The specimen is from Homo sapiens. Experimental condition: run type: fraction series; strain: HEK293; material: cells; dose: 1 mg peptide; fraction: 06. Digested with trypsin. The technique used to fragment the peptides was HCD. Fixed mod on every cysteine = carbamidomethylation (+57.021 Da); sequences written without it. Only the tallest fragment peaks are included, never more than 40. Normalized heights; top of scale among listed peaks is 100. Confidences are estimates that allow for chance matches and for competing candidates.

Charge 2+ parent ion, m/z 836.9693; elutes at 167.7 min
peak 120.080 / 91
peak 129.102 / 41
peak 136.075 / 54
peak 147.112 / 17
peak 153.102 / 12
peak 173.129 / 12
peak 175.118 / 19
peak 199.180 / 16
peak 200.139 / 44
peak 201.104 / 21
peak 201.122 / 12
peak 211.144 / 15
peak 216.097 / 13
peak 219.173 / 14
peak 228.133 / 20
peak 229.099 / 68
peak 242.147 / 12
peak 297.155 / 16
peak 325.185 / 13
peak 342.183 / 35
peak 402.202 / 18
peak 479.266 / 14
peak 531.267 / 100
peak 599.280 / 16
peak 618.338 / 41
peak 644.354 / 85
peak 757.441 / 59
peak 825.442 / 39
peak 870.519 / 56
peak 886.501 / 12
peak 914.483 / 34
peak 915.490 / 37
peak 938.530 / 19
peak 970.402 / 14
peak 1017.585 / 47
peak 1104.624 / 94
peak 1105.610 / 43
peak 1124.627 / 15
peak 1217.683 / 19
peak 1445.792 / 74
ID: NLPMISFLILPMQR
Est. probability: 90%
PTMs: none
Elemental formula: C77H129N19O18S2
Error: +2.2 ppm
Taxon: Homo sapiens
Residues whose order the peaks leave open: N1-L2, M4-I5, P11-Q13
Identified fragments:
120.08,imm. F
173.13,int. IS-CO
175.12,y_1
200.14,a_2
201.10,int. PM-CO
201.12,int. IS
211.14,int. LP
228.13,b_2
229.10,int. PM
325.19,b_3
342.18,int. LPM
531.27,y_4
644.35,y_5
757.44,y_6
870.52,y_7
1017.59,y_8
1104.62,y_9
1445.79,y_12